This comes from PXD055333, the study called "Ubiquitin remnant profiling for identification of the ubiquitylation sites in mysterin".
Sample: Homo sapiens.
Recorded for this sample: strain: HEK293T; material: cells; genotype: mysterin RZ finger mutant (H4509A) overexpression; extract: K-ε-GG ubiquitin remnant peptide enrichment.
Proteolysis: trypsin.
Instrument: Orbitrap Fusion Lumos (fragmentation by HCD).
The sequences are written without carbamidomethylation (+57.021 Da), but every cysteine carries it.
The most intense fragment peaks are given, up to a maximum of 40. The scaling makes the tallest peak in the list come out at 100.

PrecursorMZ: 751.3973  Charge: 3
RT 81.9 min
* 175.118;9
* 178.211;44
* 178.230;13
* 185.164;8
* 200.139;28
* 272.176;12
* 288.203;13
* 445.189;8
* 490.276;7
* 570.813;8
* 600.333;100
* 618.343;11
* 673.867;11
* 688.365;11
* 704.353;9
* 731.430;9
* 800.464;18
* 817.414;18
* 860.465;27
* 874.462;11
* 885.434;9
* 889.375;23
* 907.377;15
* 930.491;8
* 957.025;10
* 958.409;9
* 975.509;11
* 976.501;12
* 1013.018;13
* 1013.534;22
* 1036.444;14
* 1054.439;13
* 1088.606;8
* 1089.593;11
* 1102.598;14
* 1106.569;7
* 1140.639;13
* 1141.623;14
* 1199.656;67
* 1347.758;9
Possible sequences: {"NIPTTK(gg)DVEPLLEIDGDIR": 0.90}
Theoretical neutral mass: 2251.1696 Da
Precursor error: +0.2 ppm
Matched intensity: 18%
Protein: Kinase D-interacting substrate of 220 kDa (KIDINS220, Q9ULH0)
Residues: 1008-1026
Taxon: Homo sapiens
Measured neutral mass: 2251.170 Da
Order not shown by the fragments: N1-I2, P3-E9, P10-L11, I14-D17
Assignments:
* 175.118;9 y1
* 178.211;44 none
* 178.230;13 none
* 185.164;8 none
* 200.139;28 a2
* 272.176;12 none
* 288.203;13 y2
* 445.189;8 none
* 490.276;7 none
* 570.813;8 y10 2+
* 600.333;100 none
* 618.343;11 none
* 673.867;11 none
* 688.365;11 y6
* 704.353;9 none
* 731.430;9 none
* 800.464;18 none
* 817.414;18 y7
* 860.465;27 none
* 874.462;11 none
* 885.434;9 none
* 889.375;23 none
* 907.377;15 none
* 930.491;8 y8
* 957.025;10 none
* 958.409;9 none
* 975.509;11 none
* 976.501;12 none
* 1013.018;13 y17 2+
* 1013.534;22 none
* 1036.444;14 none
* 1054.439;13 none
* 1088.606;8 none
* 1089.593;11 none
* 1102.598;14 none
* 1106.569;7 none
* 1140.639;13 y10
* 1141.623;14 none
* 1199.656;67 none
* 1347.758;9 none